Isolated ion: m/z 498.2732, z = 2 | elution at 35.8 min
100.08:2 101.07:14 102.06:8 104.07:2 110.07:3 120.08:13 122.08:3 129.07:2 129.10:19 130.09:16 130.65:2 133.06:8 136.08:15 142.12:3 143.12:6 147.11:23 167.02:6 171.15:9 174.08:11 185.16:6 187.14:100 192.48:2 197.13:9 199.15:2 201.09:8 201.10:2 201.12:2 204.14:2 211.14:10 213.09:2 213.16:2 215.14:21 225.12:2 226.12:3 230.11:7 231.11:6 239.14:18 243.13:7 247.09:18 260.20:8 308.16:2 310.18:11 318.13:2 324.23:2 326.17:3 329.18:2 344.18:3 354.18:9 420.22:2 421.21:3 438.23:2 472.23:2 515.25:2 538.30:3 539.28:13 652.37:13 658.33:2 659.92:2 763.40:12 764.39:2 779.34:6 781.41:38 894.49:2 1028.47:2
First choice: TLELTQYK
Estimated confidence: 99%
Other contenders: none in contention
Mods: none
Elemental formula: C45H74N10O15
Calculated mass: 994.5335 Da
Precursor error: -1.7 ppm
Explained intensity: 64%
Backbone bonds with an ion: 7 of 7
Neutral mass: 994.532 Da
Stretches of unproven order: none
Peaks accounted for:
100.08 2 unknown
101.07 14 imm. Q
102.06 8 imm. E
104.07 2 unknown
110.07 3 unknown
120.08 13 unknown
122.08 3 unknown
129.07 2 unknown
129.10 19 y1-H2O
130.09 16 y1-NH3
130.65 2 unknown
133.06 8 unknown
136.08 15 imm. Y
142.12 3 unknown
143.12 6 unknown
147.11 23 y1
167.02 6 unknown
171.15 9 unknown
174.08 11 unknown
185.16 6 unknown
187.14 100 a2
192.48 2 unknown
197.13 9 b2-H2O
199.15 2 unknown
201.09 8 unknown
201.10 2 unknown
201.12 2 unknown
204.14 2 unknown
211.14 10 unknown
213.09 2 unknown
213.16 2 unknown
215.14 21 b2
225.12 2 int(LE-H2O)
226.12 3 unknown
230.11 7 int(TQ)
231.11 6 unknown
239.14 18 unknown
243.13 7 int(LE)
247.09 18 unknown
260.20 8 unknown
308.16 2 unknown
310.18 11 y2
318.13 2 unknown
324.23 2 unknown
326.17 3 b3-H2O
329.18 2 unknown
344.18 3 b3
354.18 9 unknown
420.22 2 y3-H2O
421.21 3 y3-NH3
438.23 2 y3
472.23 2 unknown
515.25 2 unknown
538.30 3 unknown
539.28 13 y4
652.37 13 y5
658.33 2 unknown
659.92 2 unknown
763.40 12 y6-H2O
764.39 2 y6-NH3
779.34 6 unknown
781.41 38 y6
894.49 2 y7
1028.47 2 unknown

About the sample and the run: The sample was prepared from Homo sapiens. Cleaved with trypsin. The spectra were recorded with HCD fragmentation.